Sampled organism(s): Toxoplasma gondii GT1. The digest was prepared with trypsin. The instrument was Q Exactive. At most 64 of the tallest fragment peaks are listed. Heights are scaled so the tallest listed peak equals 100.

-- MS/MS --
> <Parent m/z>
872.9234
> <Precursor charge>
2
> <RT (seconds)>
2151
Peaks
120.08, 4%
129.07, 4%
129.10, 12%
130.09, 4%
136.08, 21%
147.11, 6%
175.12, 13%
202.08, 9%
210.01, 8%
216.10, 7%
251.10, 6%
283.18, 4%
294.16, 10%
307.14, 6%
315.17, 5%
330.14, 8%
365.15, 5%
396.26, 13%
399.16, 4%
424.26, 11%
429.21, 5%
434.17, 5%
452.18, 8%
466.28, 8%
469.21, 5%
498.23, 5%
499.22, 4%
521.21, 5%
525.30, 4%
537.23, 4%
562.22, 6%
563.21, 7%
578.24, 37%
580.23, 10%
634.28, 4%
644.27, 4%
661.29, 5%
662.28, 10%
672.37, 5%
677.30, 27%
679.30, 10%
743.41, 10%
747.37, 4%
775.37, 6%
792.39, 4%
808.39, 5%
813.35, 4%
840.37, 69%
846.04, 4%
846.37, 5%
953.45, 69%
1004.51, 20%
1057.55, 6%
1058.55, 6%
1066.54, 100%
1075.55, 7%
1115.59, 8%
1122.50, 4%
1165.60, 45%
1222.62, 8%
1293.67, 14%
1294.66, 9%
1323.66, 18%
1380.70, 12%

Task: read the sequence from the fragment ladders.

Precursor (2+) at m/z 872.9234: neutral mass 1743.832 Da.

In the y series, reading runs from the C-terminus and begins at water plus a proton (19.018):
y1 175.12: +156.10 = R
y(n) 521.21: +346.09 = tentatively C(+57.02) + W, order unknown
y(n) 578.24: +57.03 = G
y(n) 677.30: +99.06 = V
y(n) 840.37: +163.07 = Y
y(n) 953.45: +113.08 = L/I
y(n) 1066.54: +113.09 = L/I
y(n) 1165.60: +99.06 = V
y(n) 1293.67: +128.07 = Q
y(n) 1380.70: +87.03 = S
Spacing between the final y ion and MH+: 364.14 = a gap, left open

b series, read from the N-terminus, beginning at a proton (1.007):
b2 251.10: +250.09 = tentatively S + Y, order unknown
b3 365.15: +114.05 = N
b4 452.18: +87.03 = S
b5 580.23: +128.05 = Q
b6 679.30: +99.07 = V
b7 792.39: +113.09 = L/I

That gives (250.09 Da)NSQVLLYVG(346.09 Da)R; these steps do not settle the rest. Read L as L or I.

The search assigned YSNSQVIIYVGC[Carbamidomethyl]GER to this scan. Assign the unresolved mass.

Gap 250.09 -> YS (250.095)
Gap 346.09 -> C[Carbamidomethyl]GE (346.095)
Total: 1743.825 Da calculated, 1743.832 Da from the precursor.

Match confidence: 0.99
Ions assigned: 136.08 (imm Y), 175.12 (y_1), 202.08 (SN internal), 216.10 (SQ internal), 251.10 (b_2), 315.17 (SQV internal), 330.14 (NSQ internal), 365.15 (b_3), 429.21 (NSQV internal), 434.17 (b_4-H2O), 452.18 (b_4), 521.21 (y_4), 562.22 (b_5-H2O), 563.21 (b_5-NH3), 578.24 (y_5), 580.23 (b_5), 661.29 (b_6-H2O), 662.28 (b_6-NH3), 677.30 (y_6), 679.30 (b_6), 775.37 (b_7-NH3), 792.39 (b_7), 840.37 (y_7), 953.45 (y_8), 1066.54 (y_9), 1165.60 (y_10), 1293.67 (y_11), 1380.70 (y_12)